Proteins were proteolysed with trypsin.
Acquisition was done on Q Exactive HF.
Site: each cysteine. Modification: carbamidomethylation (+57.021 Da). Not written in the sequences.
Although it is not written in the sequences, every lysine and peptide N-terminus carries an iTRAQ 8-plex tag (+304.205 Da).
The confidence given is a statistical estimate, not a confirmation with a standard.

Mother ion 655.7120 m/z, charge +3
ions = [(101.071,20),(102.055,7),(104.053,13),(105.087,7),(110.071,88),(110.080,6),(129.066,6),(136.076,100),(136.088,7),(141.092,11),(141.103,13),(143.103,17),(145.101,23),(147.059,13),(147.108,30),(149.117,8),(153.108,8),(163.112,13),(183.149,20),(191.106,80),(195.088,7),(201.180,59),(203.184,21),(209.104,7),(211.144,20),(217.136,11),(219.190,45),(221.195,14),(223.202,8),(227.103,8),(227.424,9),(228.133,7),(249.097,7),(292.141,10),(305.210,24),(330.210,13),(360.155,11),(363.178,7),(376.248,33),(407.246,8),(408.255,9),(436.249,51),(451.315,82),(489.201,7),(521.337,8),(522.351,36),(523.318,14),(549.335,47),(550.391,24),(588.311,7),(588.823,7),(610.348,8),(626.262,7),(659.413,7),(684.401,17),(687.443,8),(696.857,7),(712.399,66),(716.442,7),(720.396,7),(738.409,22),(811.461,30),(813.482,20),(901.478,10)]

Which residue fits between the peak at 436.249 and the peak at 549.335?
Between the peaks lies a gap of 113.086, matching leucine or isoleucine (L/I), for which the residue mass is 113.084.

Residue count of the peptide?
The peptide is 12 residues long.

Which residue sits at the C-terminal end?
Lysine [K].

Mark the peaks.
451.315 y1, 522.351 y2, 659.413 y3, 330.210 y3^2, 716.442 y4, 813.482 y5, 407.246 y5^2, 436.249 b1, 549.335 b2, 712.399 b3, 811.461 b4, 408.255 a1, 521.337 a2, 684.401 a3, 183.149 PI-28 internal, 195.088 GH internal, 209.104 HA internal, 211.144 PI internal, 292.141 PGH internal, 363.178 PGHA internal, 104.053 imm M, 110.071 imm H, 136.076 imm Y, 305.210 cleaved tag

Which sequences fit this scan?
MLYVPIMPGHAK (prob. 0.99)

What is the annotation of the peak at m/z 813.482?
The m/z 813.482 peak is y5, meaning the last 5 residues (PGHAK), charge 1+.

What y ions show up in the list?
y1, y2, y3, y4 and y5.